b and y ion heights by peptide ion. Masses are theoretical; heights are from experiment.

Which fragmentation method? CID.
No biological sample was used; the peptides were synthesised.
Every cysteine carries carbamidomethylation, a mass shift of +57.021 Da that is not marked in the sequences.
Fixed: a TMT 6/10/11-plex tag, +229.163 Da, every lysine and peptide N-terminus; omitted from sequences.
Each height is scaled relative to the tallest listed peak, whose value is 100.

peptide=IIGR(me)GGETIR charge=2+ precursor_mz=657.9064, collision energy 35
288.203 8 [y(2)]
316.672 3 [y(6)++]
343.254 36 [b(1)]
370.753 9 [b(5)++]
389.251 67 [y(3)]
399.263 5 [b(6)++]
401.730 2 [y(7)++]
430.241 6 [y(8)++]
456.338 23 [b(2)]
463.785 18 [b(7)++]
486.783 14 [y(9)++]
513.360 14 [b(3)]
514.309 14 [b(8)++]
518.293 3 [y(4)]
570.851 64 [b(9)++]
575.315 13 [y(5)]
632.336 56 [y(6)]
683.477 17 [b(4)]
740.498 4 [b(5)]
797.519 7 [b(6)]
802.453 2 [y(7)]
859.474 8 [y(8)]
926.562 100 [b(7)]
972.559 11 [y(9)]
1027.610 13 [b(8)]
1140.694 77 [b(9)]

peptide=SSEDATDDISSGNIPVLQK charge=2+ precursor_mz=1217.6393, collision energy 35
376.276 17 [y(1)]
504.334 10 [y(2)]
533.277 6 [b(3)]
617.418 24 [y(3)]
648.304 54 [b(4)]
716.487 3 [y(4)]
719.341 10 [b(5)]
813.540 100 [y(5)]
820.389 7 [b(6)]
858.472 3 [y(14)++]
926.624 13 [y(6)]
935.416 55 [b(7)]
1040.667 7 [y(7)]
1050.443 65 [b(8)]
1059.542 1 [y(18)++]
1097.688 16 [y(8)]
1163.526 36 [b(9)]
1184.720 15 [y(9)]
1250.559 4 [b(10)]
1271.752 24 [y(10)]
1337.591 6 [b(11)]
1384.836 43 [y(11)]
1394.612 3 [b(12)]
1499.863 31 [y(12)]
1508.655 32 [b(13)]
1614.890 7 [y(13)]
1621.739 59 [b(14)]
1715.938 6 [y(14)]
1718.792 2 [b(15)]
1786.975 20 [y(15)]
1817.860 9 [b(16)]
1902.002 2 [y(16)]
1930.944 6 [b(17)]

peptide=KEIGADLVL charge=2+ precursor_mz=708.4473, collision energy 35
443.792 1 [b(4)++]
479.310 3 [b(5)++]
536.824 81 [b(6)++]
587.340 1 [y(6)]
593.366 74 [b(7)++]
642.900 100 [b(8)++]
716.471 1 [b(2)]
829.467 1 [y(8)]
1072.640 1 [b(6)]
1185.724 3 [b(7)]